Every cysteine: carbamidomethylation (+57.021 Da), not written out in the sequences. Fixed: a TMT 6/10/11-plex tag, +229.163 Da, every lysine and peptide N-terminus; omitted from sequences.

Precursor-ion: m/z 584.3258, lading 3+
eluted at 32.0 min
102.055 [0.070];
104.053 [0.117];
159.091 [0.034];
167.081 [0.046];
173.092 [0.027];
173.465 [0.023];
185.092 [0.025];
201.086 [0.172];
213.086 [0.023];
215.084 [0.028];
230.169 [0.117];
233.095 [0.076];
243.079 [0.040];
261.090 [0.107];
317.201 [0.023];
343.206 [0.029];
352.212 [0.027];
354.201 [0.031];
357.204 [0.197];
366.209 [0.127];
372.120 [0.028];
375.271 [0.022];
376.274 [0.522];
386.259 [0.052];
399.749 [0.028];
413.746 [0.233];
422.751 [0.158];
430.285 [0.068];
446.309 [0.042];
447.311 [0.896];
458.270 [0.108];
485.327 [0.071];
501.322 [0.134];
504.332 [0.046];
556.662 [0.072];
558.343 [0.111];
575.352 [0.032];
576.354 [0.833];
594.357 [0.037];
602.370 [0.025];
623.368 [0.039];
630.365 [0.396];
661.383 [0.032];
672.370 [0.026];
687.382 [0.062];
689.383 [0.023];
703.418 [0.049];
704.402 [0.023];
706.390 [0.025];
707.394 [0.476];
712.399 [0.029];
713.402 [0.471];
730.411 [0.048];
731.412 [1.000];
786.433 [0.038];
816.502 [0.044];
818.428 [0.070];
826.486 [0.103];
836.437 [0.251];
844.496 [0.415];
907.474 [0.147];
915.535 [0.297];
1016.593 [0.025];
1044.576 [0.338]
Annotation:
| m/z | ion |
|---|---|
| 376.274 | y1 |
| 447.311 | y2 |
| 576.354 | y3 |
| 707.394 | y4 |
| 354.201 | y4^2 |
| 836.437 | y5 |
| 907.474 | y6 |
| 317.201 | b1 |
| 430.285 | b2 |
| 501.322 | b3 |
| 630.365 | b4 |
| 731.412 | b5 |
| 844.496 | b6 |
| 915.535 | b7 |
| 1044.576 | b8 |
| 558.343 | y3-H2O |
| 689.383 | y4-H2O |
| 818.428 | y5-H2O |
| 713.402 | b5-H2O |
| 826.486 | b6-H2O |
| 602.370 | a4 |
| 703.418 | a5 |
| 816.502 | a6 |
| 173.092 | int AE-CO |
| 201.086 | int AE |
| 233.095 | int EM-CO |
| 243.079 | int EM-H2O |
| 261.090 | int EM |
| 102.055 | E immonium |
| 104.053 | M immonium |
| 230.169 | whole tag |
Shortlist: {"SIAETLAEMEAK": 0.99}
Explained intensity: 80% | Cleavages seen: 11 of 11 | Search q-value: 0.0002 | Species: Chaetomium thermophilum

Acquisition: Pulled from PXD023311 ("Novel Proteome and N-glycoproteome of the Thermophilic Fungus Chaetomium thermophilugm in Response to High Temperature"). The sample under study is from Thermochaetoides thermophila. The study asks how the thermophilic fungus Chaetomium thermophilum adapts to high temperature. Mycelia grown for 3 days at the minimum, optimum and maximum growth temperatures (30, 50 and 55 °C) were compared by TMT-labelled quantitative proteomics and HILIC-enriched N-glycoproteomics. The sample: strain: CGMCC 3.17990; material: mycelium; medium: CCM medium; time: 3 days growth; temperature: 30, 50 and 55 °C mixed in one TMT set; fraction: 14. Proteins were digested with trypsin. For these measurements the instrument was Q Exactive Plus and fragmentation was done by HCD.